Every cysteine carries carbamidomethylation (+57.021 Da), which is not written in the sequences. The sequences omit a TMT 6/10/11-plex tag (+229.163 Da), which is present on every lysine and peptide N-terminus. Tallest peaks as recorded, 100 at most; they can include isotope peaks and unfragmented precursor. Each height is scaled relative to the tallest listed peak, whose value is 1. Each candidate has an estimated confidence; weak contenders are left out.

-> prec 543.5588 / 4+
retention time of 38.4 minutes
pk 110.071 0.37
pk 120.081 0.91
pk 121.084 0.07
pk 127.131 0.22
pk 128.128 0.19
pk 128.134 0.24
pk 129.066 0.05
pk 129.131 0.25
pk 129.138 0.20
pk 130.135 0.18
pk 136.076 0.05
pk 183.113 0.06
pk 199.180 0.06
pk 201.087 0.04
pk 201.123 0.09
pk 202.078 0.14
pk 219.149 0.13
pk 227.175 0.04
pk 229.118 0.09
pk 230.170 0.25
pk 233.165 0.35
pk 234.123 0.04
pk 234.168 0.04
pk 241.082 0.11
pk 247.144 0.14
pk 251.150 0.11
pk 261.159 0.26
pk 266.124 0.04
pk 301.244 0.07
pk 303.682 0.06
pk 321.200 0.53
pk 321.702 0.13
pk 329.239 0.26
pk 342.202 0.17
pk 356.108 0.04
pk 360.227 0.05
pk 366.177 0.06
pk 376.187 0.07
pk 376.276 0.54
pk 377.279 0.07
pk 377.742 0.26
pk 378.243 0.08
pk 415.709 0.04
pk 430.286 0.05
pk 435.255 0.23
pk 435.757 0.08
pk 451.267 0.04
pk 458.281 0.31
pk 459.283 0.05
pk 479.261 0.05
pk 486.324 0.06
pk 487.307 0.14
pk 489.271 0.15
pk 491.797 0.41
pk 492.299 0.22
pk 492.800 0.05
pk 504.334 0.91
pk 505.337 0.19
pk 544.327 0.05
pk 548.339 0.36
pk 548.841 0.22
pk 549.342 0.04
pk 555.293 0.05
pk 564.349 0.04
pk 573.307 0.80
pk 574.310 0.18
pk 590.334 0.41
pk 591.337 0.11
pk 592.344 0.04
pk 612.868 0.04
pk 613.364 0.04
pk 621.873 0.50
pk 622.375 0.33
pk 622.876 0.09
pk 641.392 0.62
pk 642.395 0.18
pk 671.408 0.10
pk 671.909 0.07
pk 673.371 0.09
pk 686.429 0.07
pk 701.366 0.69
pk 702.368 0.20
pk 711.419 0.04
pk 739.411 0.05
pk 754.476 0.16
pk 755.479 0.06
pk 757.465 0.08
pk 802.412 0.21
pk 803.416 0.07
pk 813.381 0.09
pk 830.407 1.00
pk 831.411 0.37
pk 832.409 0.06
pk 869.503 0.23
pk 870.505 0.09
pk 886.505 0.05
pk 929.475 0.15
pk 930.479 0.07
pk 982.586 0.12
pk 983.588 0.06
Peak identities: y1 376.276; y2 504.334; y3 641.392; y3++ 321.200; y4 754.476; y4++ 377.742; y5 869.503; y5++ 435.255; y6 982.586; y6++ 491.797; y7++ 548.339; y8++ 621.873; y9++ 671.408; b1 329.239; b2 458.281; b3 573.307; b4 701.366; b5 830.407; b6 929.475; y2-H2O 486.324; y2-NH3 487.307; y8-H2O++ 612.868; y8-NH3++ 613.364; b3-H2O 555.293; b5-NH3 813.381; a1 301.244; a2 430.286; a4 673.371; a5 802.412; int. LL-CO 199.180; int. EV-CO 201.123; int. VF-CO 219.149; int. LL 227.175; int. EV 229.118; int. FL-CO 233.165; int. VF 247.144; int. LH 251.150; int. FL 261.159; int. HQ 266.124; int. LLD 342.202; int. VFL 360.227; int. DLH 366.177; int. EVF 376.187; int. LDLH 479.261; int. EVFL 489.271; immonium H 110.071; immonium F 120.081; intact tag 230.170; tag reporter 127.131; tag reporter 128.128; tag reporter 128.134; tag reporter 129.131; tag reporter 129.138; tag reporter 130.135; immonium F isotope 121.084; int. FL-CO isotope 234.168; y3++ isotope 321.702; y1 isotope 377.279; y4++ isotope 378.243; y5++ isotope 435.757; b2 isotope 459.283; y6++ isotope 492.299; y6++ 2nd isotope 492.800; y2 isotope 505.337; y7++ isotope 548.841; y7++ 2nd isotope 549.342; b3 isotope 574.310; y8++ isotope 622.375; y8++ 2nd isotope 622.876; y3 isotope 642.395; y9++ isotope 671.909; b4 isotope 702.368; y4 isotope 755.479; a5 isotope 803.416; b5 isotope 831.411; b5 2nd isotope 832.409; y5 isotope 870.505; b6 isotope 930.479; y6 isotope 983.588
Peptide matches:
#1 VEDQEVFLLDLHQK	almost certain, 99%
Calculated mass: 2170.2040 Da
Measured neutral mass: 2170.206 Da

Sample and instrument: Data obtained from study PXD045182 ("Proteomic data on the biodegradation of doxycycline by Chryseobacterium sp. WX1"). The biological source of the sample is Chryseobacterium sp. P567. Experimental condition: strain: WX1; material: cells; time: 24 h; medium: doxycycline degradation medium. The peptides come from proteins digested with trypsin. Instrument: Orbitrap Exploris 480 (fragmentation by HCD).